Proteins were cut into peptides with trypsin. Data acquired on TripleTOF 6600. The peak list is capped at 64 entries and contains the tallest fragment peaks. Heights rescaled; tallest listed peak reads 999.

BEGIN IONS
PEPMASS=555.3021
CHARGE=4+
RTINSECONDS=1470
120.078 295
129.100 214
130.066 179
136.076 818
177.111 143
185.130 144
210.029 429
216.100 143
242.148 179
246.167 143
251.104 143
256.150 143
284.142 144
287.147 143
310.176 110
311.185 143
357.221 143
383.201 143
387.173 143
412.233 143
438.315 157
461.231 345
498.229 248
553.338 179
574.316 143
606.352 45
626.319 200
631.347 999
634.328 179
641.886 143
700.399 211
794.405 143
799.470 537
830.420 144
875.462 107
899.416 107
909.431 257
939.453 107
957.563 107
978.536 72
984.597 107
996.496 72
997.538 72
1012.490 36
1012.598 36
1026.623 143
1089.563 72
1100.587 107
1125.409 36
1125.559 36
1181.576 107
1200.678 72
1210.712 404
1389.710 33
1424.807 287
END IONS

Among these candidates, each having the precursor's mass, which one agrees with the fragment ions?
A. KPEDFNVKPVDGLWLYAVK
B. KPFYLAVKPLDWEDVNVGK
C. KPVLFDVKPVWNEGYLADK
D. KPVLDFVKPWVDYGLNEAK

The answer is D, KPVLDFVKPWVDYGLNEAK. Compare the matched b and y ions: 1 for A, 1 for B, 4 for C and 11 for D.

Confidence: confident, 99%
Fragment matches: 631.347 [y6], 136.076 [imm. Y], 799.470 [b7], 1210.712 [b10], 461.231 [y4], 120.078 [imm. F], 1424.807 [b12], 909.431 [y8], 700.399 [b6], 553.338 [b5], 438.315 [b4], 284.142 [int. PW], 412.233 [int. KPW], 574.316 [y5], 794.405 [y7]